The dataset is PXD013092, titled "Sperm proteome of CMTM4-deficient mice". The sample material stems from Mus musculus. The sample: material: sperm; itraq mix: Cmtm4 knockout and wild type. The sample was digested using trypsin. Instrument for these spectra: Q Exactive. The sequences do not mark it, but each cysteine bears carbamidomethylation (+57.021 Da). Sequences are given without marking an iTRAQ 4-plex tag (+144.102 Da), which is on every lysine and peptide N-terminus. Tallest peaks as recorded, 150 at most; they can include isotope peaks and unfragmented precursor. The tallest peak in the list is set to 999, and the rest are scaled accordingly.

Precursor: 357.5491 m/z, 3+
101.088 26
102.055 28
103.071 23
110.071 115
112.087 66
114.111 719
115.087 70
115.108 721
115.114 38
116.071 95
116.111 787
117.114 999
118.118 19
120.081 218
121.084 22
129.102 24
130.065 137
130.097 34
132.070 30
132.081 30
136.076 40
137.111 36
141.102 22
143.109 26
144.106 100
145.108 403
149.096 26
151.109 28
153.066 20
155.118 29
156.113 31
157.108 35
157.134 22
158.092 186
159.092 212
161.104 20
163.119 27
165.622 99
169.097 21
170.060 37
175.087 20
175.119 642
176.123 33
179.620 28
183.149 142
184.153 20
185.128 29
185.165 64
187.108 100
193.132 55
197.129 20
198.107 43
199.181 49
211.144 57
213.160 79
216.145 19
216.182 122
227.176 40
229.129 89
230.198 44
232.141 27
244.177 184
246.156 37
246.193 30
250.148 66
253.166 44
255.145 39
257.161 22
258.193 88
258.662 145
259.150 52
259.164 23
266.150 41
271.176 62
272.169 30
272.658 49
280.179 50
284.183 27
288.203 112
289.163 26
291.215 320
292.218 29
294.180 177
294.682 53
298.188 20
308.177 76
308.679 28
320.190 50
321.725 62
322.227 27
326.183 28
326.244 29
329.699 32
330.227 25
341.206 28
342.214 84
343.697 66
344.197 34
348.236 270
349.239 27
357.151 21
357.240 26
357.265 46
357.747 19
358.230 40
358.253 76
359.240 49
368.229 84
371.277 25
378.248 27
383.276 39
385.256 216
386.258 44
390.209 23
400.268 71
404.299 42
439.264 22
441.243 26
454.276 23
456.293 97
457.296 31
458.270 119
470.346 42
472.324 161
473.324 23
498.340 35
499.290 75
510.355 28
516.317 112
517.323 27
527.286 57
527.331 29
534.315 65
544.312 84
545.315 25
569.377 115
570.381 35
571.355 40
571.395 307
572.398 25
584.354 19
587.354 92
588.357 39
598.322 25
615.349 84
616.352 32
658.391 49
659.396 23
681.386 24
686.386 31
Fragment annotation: 112.09 imm. R-NH3, 114.11 reporter ion, 115.11 reporter ion, 115.11 reporter ion, 116.11 reporter ion, 117.11 reporter ion, 118.12 reporter ion isotope, 145.11 cleaved tag, 151.11 b1++, 157.11 y1-H2O, 158.09 y1-NH3, 159.09 imm. W, 175.12 y1, 176.12 y1 isotope, 179.62 b2++, 193.13 y3++, 271.18 y2-NH3, 272.66 b3++, 288.20 y2, 308.18 b4++, 308.68 b4++ isotope, 341.21 b2-NH3, 343.70 b5++, 344.20 b5++ isotope, 368.23 y3-NH3, 385.26 y3, 386.26 y3 isotope, 439.26 y4-NH3, 456.29 y4, 457.30 y4 isotope, 516.32 a3, 517.32 a3 isotope, 527.29 b3-NH3, 527.33 y5, 544.31 b3, 545.32 b3 isotope, 587.35 a4, 588.36 a4 isotope, 598.32 b4-NH3, 615.35 b4, 616.35 b4 isotope, 658.39 a5, 659.40 a5 isotope, 686.39 b5
Top candidate: RGWAAPIR
Confidence: very high, 99%
Alternative assignments: -
Modified residues: only the fixed ones | Elemental formula: C46[13C]3H79N16[15N]O10 | Theoretical neutral mass: 1069.6267 Da | Explained intensity: 52% | Backbone bonds with an ion: 7 of 7 | Protein match: Haloacid dehalogenase-like hydrolase domain-containing 5 (Hdhd5, Q91WM2) | Position in protein: 298-305 | Protein's organism: Mus musculus | Order not shown by the fragments: none